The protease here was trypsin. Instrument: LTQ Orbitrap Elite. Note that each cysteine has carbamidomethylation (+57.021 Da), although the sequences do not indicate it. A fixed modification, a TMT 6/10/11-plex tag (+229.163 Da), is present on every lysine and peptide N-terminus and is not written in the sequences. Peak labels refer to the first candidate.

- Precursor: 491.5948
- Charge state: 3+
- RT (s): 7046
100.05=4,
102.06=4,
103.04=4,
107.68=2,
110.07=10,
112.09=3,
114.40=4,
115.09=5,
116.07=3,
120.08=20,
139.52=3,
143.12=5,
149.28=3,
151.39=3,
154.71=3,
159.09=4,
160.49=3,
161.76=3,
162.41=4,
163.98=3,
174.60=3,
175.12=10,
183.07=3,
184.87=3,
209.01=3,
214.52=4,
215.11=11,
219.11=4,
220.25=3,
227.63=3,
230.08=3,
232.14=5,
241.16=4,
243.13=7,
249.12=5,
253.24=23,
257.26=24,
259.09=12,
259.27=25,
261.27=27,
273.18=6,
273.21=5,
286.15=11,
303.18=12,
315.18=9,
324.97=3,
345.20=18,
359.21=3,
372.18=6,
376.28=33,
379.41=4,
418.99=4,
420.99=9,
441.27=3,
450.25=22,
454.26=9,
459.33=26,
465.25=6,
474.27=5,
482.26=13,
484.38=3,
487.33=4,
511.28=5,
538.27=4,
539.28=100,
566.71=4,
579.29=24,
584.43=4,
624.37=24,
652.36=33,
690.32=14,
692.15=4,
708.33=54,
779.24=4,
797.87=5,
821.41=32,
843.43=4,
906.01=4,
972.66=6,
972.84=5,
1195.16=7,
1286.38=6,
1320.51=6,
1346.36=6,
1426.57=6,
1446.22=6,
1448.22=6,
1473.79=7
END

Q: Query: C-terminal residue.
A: Arginine, i.e. R.

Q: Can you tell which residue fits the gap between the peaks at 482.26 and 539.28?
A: The difference is 57.02, which corresponds to glycine (G), residue mass 57.02.

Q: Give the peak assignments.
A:
y1 175.12
y2 232.14
y3 303.18
y4 450.25
y5 579.29
y6 708.33
y7 821.41
b1 345.20
b2 482.26
b3 539.28
b4 652.36
y2-NH3 215.11
y3-NH3 286.15
y6-H2O 690.32
a2 454.26
a3 511.28
a4 624.37
int(FA) 219.11
int(LE) 243.13
int(EE) 259.09
int(LEE) 372.18
immonium E 102.06
immonium H 110.07
immonium R-NH3 112.09
immonium F 120.08

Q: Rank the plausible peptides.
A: DHGLLEEFAGR
Estimated probability: 0.99